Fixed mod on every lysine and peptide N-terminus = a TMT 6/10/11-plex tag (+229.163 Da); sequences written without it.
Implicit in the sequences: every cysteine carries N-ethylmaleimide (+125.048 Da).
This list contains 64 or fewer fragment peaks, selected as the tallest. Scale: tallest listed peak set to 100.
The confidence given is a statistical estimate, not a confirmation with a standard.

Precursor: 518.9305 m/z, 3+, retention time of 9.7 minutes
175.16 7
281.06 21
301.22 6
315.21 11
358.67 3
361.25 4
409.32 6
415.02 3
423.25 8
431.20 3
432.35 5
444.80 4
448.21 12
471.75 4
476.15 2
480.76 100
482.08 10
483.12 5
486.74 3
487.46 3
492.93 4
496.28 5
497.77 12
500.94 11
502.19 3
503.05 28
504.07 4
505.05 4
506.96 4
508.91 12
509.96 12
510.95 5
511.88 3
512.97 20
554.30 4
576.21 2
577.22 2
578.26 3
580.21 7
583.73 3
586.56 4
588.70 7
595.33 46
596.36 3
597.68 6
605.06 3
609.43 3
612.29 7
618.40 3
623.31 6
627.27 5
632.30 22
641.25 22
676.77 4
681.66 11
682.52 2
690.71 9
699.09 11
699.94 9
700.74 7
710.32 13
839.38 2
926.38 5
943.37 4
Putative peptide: RGGESEDFSSVR (0.99)
Mods: only the fixed ones; Elemental formula: C61[13C]4H104N19[15N]O24; Theoretical neutral mass: 1553.7637 Da; Precursor error: +3.8 ppm; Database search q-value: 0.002; Species: Mus musculus; Precursor neutral mass: 1553.770 Da; Peptide ends: one end was not made by the enzyme
Ion assignments:
- y1, 175.16
- y3, 361.25
- y4, 448.21
- y5, 595.33
- y6, 710.32
- y7, 839.38
- y8, 926.38
- b4^2, 315.21
- b6^2, 423.25
- b7^2, 480.76
- b8^2, 554.30
- b10^2, 641.25
- b11^2, 690.71
- b4-NH3, 612.29
- b10-H2O^2, 632.30
- parent-H2O^3, 512.97
- y5 13C, 596.36

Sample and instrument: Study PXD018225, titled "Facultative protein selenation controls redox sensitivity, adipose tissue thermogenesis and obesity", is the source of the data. Organism of origin: Mus musculus. Digested with trypsin. Tandem mass spectra were obtained on LTQ Orbitrap Velos by means of CID fragmentation. Fragment masses are of low resolution, good to about 0.5 m/z.